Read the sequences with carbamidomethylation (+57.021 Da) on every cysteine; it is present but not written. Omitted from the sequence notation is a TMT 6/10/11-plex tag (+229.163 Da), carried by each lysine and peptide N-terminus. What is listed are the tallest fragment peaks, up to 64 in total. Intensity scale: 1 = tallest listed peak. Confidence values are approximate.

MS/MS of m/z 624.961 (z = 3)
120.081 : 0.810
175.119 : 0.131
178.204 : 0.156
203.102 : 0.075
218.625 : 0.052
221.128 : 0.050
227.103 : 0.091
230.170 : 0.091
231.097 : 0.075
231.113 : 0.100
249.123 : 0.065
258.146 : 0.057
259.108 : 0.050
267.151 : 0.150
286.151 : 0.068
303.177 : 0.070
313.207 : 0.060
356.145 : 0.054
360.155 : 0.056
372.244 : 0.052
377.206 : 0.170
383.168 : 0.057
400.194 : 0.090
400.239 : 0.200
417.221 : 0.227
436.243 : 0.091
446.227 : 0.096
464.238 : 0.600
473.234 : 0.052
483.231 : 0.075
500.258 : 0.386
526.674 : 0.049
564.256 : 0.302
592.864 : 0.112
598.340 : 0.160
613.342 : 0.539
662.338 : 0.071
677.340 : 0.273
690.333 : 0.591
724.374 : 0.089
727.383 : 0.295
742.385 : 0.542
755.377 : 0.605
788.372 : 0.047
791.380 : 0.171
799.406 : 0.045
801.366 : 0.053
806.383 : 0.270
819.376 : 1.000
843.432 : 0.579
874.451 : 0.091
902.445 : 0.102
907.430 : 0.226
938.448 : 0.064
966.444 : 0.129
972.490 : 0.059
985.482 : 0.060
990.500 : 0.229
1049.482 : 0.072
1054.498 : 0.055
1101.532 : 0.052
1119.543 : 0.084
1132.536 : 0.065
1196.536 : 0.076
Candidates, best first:
1) M(ox)SPEEFTEIM(ox)NQR [very strong, 99%]
Modified residues: oxidation on M1 and oxidation on M10 | Elemental formula: C75[13C]4H126N19[15N]O28S2 | Theoretical neutral mass: 1871.8596 Da | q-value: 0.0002 | From protein: Hydroxymethylglutaryl-CoA synthase, mitochondrial (Hmgcs2, P54869) | Organism: Mus musculus | Precursor neutral mass: 1871.861 Da
Ion assignments: 819.376 [b5], 120.081 [Imm-F], 755.377 [b5-CH4SO], 464.238 [b2], 690.333 [b4], 843.432 [y7-CH4SO], 742.385 [y6-CH4SO], 613.342 [y5-CH4SO], 500.258 [y4-CH4SO], 564.256 [y4], 677.340 [y5], 806.383 [y6], 990.500 [y8-CH4SO], 417.221 [y3], 907.430 [y7], 400.239 [b2-CH4SO], 791.380 [a5], 377.206 [b1], 175.119 [y1], 966.444 [b6], 902.445 [b6-CH4SO], 231.113 [int. FT-H2O], 446.227 [b2-H2O], 227.103 [int. PE], 230.170 [tag ion], 436.243 [a2], 400.194 [y3-NH3], 1119.543 [y9-CH4SO], 1196.536 [b8], 231.097 [int. TE], 203.102 [int. TE-CO], 1049.482 [b7-H2O], 662.338 [a4], 303.177 [y2], 286.151 [y2-NH3], 1132.536 [b8-CH4SO], 249.123 [int. FT], 938.448 [a6], 1054.498 [y8], 356.145 [int. PEE], 801.366 [b5-H2O], 221.128 [int. FT-CO], 788.372 [y6-H2O]

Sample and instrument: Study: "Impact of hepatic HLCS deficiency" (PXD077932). Source organism: Mus musculus. Sample conditions: run type: fraction series; material: liver; genotype: Hlcs floxed; time: 24 h fasted; tmt mix: eGFP-injected control and iCre-injected Hlcs liver knockout; fraction: 11. The peptides result from digestion with trypsin. Data were collected with HCD fragmentation on Orbitrap Fusion Lumos.